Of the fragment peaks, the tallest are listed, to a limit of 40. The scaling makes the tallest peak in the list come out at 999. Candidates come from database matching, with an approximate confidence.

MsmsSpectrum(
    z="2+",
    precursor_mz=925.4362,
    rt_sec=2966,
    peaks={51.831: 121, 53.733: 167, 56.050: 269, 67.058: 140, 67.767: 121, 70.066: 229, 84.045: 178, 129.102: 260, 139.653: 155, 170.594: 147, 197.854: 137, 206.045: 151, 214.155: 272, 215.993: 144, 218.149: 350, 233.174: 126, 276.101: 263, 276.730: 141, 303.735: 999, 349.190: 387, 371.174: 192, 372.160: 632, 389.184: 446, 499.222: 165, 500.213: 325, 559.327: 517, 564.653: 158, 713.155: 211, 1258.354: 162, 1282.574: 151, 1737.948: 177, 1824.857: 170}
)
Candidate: QLM[Oxidation]QLSNDSEEPLMAK
Confidence in the match: highly likely
Other possibilities: nothing close
Matched intensity: 50%
Bond coverage: 4 of 15
Source protein: Probable potassium transport system protein Kup (kup, A0A3F3H1F0)
Protein's organism: Fructobacillus tropaeoli
Neutral mass: 1848.858 Da
Residues whose order the peaks leave open: Q1-M3, Q4-E11, P12-L13, A15-K16
Fragment ions:
- 218.149: y_2 +AK
- 349.190: y_3 +M
- 559.327: y_5 +PL
- 389.184: b_3 +QLM[Oxidation]
- 129.102: y_1-H2O
- 371.174: b_3-H2O
- 372.160: b_3-NH3
- 500.213: b_4-NH3
- 214.155: a_2
- 276.101: int(M[Oxidation]Q)
- 70.066: imm. P
- 84.045: imm. E-H2O

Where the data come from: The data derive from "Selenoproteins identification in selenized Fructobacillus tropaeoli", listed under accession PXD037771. The specimen is from Fructobacillus tropaeoli. Experimental condition: strain: CRL 2034; material: cell-free extract; medium: MRSf; time: 24 h growth; extract: size-exclusion chromatography selenium peak fraction, trypsin digest. The proteins had been digested by trypsin. Tandem mass spectra were obtained on Q Exactive HF by means of HCD fragmentation.